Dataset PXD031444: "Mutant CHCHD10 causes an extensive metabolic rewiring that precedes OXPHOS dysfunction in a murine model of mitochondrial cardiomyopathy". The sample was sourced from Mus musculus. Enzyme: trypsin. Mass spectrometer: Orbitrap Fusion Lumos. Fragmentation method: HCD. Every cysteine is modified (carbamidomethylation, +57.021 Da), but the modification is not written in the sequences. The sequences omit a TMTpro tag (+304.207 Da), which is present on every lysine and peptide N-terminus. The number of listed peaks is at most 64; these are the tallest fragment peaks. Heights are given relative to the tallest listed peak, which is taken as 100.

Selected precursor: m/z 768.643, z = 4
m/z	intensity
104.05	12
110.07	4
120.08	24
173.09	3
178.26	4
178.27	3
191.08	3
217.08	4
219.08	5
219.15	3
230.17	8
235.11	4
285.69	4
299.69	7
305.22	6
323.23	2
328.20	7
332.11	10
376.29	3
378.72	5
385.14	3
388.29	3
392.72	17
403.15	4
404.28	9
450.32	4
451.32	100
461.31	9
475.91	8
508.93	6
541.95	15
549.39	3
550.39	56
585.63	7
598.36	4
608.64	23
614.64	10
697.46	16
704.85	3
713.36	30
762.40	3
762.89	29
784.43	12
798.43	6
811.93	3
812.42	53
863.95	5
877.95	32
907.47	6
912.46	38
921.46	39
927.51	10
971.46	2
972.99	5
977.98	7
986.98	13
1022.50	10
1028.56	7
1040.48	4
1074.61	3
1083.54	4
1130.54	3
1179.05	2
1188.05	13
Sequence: VGHGEPSDRADVVMSMATDDFVK
Match confidence: confident, 99%
Modified residues: only the fixed ones; Elemental formula: C119[13C]14H213N31[15N]4O43S2; Monoisotopic mass: 3070.5349 Da; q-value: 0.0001; Protein: Hydroxysteroid dehydrogenase-like protein 2 (Hsdl2, Q2TPA8); Location: 428-450; Organism: Mus musculus; Precursor neutral mass: 3070.543 Da; Order not shown by the fragments: P6-D8, R9-D11
Fragment assignments: 451.32 -> y(1) | 550.39 -> y(2) | 697.46 -> y(3) | 927.51 -> y(5) | 1028.56 -> y(6) | 404.28 -> b(1) | 461.31 -> b(2) | 598.36 -> b(3) | 299.69 -> b(3)^2 | 328.20 -> b(4)^2 | 784.43 -> b(5) | 392.72 -> b(5)^2 | 1083.54 -> b(8) | 713.36 -> b(11)^2 | 475.91 -> b(11)^3 | 762.89 -> b(12)^2 | 508.93 -> b(12)^3 | 812.42 -> b(13)^2 | 541.95 -> b(13)^3 | 877.95 -> b(14)^2 | 585.63 -> b(14)^3 | 921.46 -> b(15)^2 | 614.64 -> b(15)^3 | 986.98 -> b(16)^2 | 1022.50 -> b(17)^2 | 1130.54 -> b(19)^2 | 1188.05 -> b(20)^2 | 704.85 -> b(11)-17^2 | 912.46 -> b(15)-18^2 | 977.98 -> b(16)-18^2 | 1179.05 -> b(20)-18^2 | 376.29 -> a(1) | 173.09 -> AT internal | 191.08 -> MS-28 internal | 217.08 -> TD internal | 219.08 -> MS internal | 332.11 -> TDD internal | 403.15 -> ATDD internal | 104.05 -> M immonium | 110.07 -> H immonium | 120.08 -> F immonium | 305.22 -> tag ion